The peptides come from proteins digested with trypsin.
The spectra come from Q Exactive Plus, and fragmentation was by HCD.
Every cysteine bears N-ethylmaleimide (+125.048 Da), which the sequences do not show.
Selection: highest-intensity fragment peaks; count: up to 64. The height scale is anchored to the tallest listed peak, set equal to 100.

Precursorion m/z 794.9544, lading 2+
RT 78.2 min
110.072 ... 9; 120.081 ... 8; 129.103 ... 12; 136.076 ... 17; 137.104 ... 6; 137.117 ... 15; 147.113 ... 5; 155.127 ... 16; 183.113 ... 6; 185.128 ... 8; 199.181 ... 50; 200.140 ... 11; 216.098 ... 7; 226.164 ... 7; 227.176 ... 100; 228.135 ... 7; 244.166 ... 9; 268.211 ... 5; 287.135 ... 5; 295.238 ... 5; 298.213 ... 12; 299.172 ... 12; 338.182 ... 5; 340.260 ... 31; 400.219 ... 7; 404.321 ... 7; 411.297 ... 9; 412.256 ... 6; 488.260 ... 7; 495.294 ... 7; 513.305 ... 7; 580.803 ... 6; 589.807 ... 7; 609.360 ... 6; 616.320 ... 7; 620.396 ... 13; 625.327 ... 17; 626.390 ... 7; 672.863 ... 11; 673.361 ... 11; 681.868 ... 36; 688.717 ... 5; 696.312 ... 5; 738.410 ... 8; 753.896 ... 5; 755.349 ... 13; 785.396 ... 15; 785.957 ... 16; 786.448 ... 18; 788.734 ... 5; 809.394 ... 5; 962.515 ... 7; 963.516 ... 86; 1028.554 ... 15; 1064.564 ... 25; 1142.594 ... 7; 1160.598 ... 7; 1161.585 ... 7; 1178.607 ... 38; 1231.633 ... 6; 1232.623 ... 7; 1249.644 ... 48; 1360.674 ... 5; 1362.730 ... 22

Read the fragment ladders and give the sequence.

The precursor appears at m/z 794.9544 with charge 2+; its neutral mass is 1587.894 Da.

y ladder as read from the C-terminus, with water plus a proton (19.018) as the base:
y1 155.127: +136.109 = K(+8.01)
y2 268.211: +113.084 = L/I
y3 404.321: +136.110 = K(+8.01)
y5 620.396: +216.075 = a gap (could be D + T, or E + S, in either order)
y(n) 963.516: +343.120 = a gap (residues unknown)
y(n) 1064.564: +101.048 = T
y(n) 1178.607: +114.043 = N
y(n) 1249.644: +71.037 = A
y(n) 1362.730: +113.086 = L/I
Remainder from the last y ion to MH+: 226.17 = a gap consistent with L/I + L/I

b series (read from the N-terminus; start 1.007, a proton):
b2 227.176: +226.169 = a gap consistent with L/I + L/I
b3 340.260: +113.084 = L/I
b4 411.297: +71.037 = A
b6 626.390: +215.093 = a gap (could be N + T, or Q + S, in either order)

Result: {226.169}LANT{343.120}{216.075}K(+8.01)LK(+8.01), incomplete where a mass is shown. Each L may be isoleucine.

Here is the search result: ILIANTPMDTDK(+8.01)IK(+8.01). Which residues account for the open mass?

226.169 = IL (calculated 226.168)
343.120 = PMD (calculated 343.120)
216.075 = TD (calculated 216.075)
Total: 1587.888 Da calculated, 1587.894 Da from the precursor.

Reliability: firm
Matched peaks: 137.117 y1-H2O, 155.127 y1, 185.128 internal-IA, 199.181 a2, 216.098 internal-NT, 227.176 b2, 268.211 y2, 287.135 internal-ANT, 298.213 internal-LIA, 299.172 internal-IAN, 340.260 b3, 400.219 internal-IANT, 404.321 y3, 411.297 b4, 412.256 internal-LIAN, 580.803 y10-H2O^2+, 589.807 y10^2+, 609.360 b6-NH3, 616.320 y11-H2O^2+, 620.396 y5, 625.327 y11^2+, 626.390 b6, 672.863 y12-H2O^2+, 673.361 y12-NH3^2+, 681.868 y12^2+, 696.312 internal-PMDTDK(+8.01), 738.410 y13^2+, 963.516 y8, 1064.564 y9, 1160.598 y10-H2O, 1161.585 y10-NH3, 1178.607 y10, 1231.633 y11-H2O, 1232.623 y11-NH3, 1249.644 y11, 1362.730 y12